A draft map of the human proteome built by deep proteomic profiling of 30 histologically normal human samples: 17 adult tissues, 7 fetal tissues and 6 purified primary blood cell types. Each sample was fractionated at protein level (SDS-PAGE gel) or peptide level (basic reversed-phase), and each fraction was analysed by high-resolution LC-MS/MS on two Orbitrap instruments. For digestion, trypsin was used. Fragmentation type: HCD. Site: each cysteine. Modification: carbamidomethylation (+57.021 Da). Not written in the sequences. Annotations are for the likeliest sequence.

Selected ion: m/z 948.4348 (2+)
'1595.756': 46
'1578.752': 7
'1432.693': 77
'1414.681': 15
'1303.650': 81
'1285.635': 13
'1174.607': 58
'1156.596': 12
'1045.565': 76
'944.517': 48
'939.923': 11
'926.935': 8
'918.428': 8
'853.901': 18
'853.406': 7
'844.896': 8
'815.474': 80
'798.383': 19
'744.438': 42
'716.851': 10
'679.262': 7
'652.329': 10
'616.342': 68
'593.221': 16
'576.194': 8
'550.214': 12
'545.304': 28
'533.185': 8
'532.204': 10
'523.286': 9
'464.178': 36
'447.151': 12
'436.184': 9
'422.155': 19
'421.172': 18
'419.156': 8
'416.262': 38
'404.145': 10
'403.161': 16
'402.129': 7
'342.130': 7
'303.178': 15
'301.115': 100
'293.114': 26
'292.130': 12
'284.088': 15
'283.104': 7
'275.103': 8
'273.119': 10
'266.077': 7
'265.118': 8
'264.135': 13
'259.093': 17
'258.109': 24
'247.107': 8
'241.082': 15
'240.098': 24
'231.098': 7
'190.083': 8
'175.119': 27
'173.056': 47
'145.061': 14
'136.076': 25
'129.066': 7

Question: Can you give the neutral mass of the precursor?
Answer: (m/z − 1.00728) × 2 = 1894.855 Da.

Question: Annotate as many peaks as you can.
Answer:
- 175.119: y1 +R
- 303.178: y2 +Q
- 416.262: y3 +L
- 545.304: y4 +E
- 616.342: y5 +A
- 744.438: y6 +K
- 815.474: y7 +A
- 944.517: y8 +E
- 1045.565: y9 +T
- 523.286: y9^2
- 1174.607: y10 +E
- 1303.650: y11 +E
- 652.329: y11^2
- 1432.693: y12 +E
- 716.851: y12^2
- 1595.756: y13 +Y
- 798.383: y13^2
- 173.056: b1 +[Carbamyl]-E
- 301.115: b2 +Q
- 464.178: b3 +Y
- 593.221: b4 +E
- 1156.596: y10-H2O
- 1285.635: y11-H2O
- 1414.681: y12-H2O
- 853.406: y14-H2O^2
- 853.901: y14-NH3^2
- 283.104: b2-H2O
- 284.088: b2-NH3
- 447.151: b3-NH3
- 576.194: b4-NH3
- 145.061: a1
- 273.119: a2
- 436.184: a3
- 939.923: precursor-NH3^2
- 231.098: int. ET
- 241.082: int. EE-H2O
- 259.093: int. EE
- 264.135: int. QY-CO
- 265.118: int. YE-CO
- 275.103: int. YE-H2O
- 292.130: int. QY
- 293.114: int. YE
- 403.161: int. QYE-H2O
- 404.145: int. YEE-H2O
- 421.172: int. QYE
- 422.155: int. YEE
- 550.214: int. QYEE
- 136.076: immonium Y

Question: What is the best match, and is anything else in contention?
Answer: [Carbamyl]-EQYEEETEAKAELQR 0.99

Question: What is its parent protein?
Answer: Myosin-6 (MYH6, P13533), residues 1347 to 1361; it is shared, with other genes numbering 1.